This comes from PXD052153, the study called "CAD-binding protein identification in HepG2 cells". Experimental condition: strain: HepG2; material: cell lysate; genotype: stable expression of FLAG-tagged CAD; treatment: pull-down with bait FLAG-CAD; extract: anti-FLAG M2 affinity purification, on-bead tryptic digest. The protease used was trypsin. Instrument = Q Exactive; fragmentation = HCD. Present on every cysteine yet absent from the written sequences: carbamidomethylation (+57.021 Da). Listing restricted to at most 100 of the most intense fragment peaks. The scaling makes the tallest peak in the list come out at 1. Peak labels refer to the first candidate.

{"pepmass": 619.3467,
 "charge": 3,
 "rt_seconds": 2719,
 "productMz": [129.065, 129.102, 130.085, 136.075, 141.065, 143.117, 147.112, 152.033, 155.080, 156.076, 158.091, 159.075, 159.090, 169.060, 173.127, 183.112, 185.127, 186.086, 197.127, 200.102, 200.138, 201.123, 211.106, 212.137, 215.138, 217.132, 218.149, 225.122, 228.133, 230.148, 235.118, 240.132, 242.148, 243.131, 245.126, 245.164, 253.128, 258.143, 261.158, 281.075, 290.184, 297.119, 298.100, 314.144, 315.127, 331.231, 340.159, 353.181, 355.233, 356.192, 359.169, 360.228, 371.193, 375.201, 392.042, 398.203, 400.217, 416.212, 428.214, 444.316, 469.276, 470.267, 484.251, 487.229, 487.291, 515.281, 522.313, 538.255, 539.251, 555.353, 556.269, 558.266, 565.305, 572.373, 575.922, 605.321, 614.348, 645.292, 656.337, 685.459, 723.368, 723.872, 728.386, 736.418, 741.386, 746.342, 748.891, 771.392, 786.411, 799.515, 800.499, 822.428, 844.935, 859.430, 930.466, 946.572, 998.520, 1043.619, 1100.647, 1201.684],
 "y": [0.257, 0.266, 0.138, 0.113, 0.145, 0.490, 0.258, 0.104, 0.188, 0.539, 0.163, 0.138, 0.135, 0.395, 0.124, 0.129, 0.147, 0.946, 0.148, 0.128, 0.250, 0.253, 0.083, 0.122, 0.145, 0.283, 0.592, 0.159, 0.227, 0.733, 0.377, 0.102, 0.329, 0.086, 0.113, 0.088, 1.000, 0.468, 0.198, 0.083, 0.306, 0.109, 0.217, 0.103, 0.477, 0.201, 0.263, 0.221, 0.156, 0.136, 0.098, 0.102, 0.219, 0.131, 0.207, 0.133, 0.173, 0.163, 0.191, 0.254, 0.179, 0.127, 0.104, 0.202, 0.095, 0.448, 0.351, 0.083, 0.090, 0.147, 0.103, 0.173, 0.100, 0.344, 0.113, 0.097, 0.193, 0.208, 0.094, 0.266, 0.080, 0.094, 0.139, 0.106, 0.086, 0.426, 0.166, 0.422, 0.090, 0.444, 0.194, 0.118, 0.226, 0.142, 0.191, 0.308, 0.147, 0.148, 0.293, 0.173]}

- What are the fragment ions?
    147.112 y1
  218.149 y2
  331.231 y3
  444.316 y4
  572.373 y5
  685.459 y6
  946.572 y8
  1043.619 y9
  522.313 y9++
  1100.647 y10
  1201.684 y11
  186.086 b2
  315.127 b3
  428.214 b4
  556.269 b5
  129.102 y1-H2O
  130.085 y1-NH3
  200.138 y2-H2O
  201.123 y2-NH3
  555.353 y5-NH3
  169.060 b2-NH3
  297.119 b3-H2O
  298.100 b3-NH3
  538.255 b5-H2O
  539.251 b5-NH3
  158.091 a2
  400.217 a4
  240.132 int(VTG-H2O)
  258.143 int(VTG)
  353.181 int(QEL-H2O)
  355.233 int(LQL)
  356.192 int(NLQ)
  359.169 int(PFN)
  371.193 int(QEL)
  375.201 int(FNL)
  469.276 int(NLQL)

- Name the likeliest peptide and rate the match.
  GQELQVTGPFNLQLIAK 0.99

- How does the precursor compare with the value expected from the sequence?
  Referenced to the computed m/z of 619.3474, the error is -1.1 ppm.

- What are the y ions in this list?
  y1, y2, y3, y4, y5, y6, y8, y9, y10 and y11.

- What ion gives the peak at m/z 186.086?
  That's b2 at m/z 186.086, in other words the first 2 residues (GQ), charge 1+.

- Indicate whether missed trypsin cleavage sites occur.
  There are none.